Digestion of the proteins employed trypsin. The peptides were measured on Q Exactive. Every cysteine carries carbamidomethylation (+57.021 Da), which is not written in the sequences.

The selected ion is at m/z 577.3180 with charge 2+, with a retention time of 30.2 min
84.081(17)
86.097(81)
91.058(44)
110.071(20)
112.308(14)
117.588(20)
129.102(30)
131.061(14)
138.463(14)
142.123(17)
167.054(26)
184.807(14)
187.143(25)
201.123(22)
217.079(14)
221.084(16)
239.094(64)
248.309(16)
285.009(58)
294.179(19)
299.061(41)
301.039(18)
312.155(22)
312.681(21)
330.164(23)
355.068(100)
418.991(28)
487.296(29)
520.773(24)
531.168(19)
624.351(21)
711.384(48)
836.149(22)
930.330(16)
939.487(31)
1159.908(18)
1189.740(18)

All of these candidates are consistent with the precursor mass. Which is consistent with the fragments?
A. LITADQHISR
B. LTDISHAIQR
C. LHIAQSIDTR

B fits best.

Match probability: 0.99
What each peak is: 487.30 y4, 624.35 y5, 312.68 y5^2, 711.38 y6, 939.49 y8, 520.77 y9^2, 330.16 b3, 312.16 b3-H2O, 187.14 a2, 86.10 Imm-L/I, 110.07 Imm-H